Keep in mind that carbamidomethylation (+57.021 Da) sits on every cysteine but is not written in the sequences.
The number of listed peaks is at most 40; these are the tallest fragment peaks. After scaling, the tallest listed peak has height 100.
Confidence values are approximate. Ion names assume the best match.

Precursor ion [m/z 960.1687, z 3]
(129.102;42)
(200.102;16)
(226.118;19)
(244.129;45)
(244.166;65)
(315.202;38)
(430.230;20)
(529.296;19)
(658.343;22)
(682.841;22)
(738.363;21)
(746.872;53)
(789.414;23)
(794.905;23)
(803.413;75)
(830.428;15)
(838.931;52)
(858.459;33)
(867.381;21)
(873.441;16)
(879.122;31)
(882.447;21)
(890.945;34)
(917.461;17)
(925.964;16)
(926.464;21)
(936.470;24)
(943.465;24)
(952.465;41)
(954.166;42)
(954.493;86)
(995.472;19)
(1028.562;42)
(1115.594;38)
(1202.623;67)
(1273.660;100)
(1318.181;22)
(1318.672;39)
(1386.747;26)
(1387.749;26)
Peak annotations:
y1-H2O 129.102
int. QA 200.102
b2-H2O 226.118
b2 244.129
y2 244.166
y3 315.202
y4 430.230
y5 529.296
y6 658.343
b12²⁺ 682.841
b13-NH3²⁺ 738.363
b13²⁺ 746.872
b14-NH3²⁺ 794.905
b14²⁺ 803.413
b15-NH3²⁺ 830.428
b15²⁺ 838.931
y8 858.459
b7 867.381
b16-H2O²⁺ 873.441
y25³⁺ 879.122
b16²⁺ 882.447
b17-NH3²⁺ 917.461
b17²⁺ 925.964
b17²⁺ isotope 926.464
p-H2O³⁺ 954.166
p-H2O³⁺ isotope 954.493
b8 995.472
y10 1028.562
y11 1115.594
y12 1202.623
y13 1273.660
y14 1386.747
y14 isotope 1387.749
Candidate: KN(+0.98)HEEEVKGLQAQIASSGLTVEVDAPK, good
Modifications: deamidation on N2; Calculated mass: 2877.4720 Da; Precursor mass error: +4.3 ppm; Protein match: Keratin, type I cytoskeletal 18 (KRT18, P05783); Protein positions: 215-241; Protein's organism: Homo sapiens; Neutral mass: 2877.484 Da; Order not shown by the fragments: K1-N2, H3-V7, G9-A12, G18-L19, T20-V21, P26-K27

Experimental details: The specimen is from Homo sapiens. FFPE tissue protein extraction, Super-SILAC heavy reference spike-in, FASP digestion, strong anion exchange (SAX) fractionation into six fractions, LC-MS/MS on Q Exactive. Digestion enzyme: trypsin. Frag. method: HCD.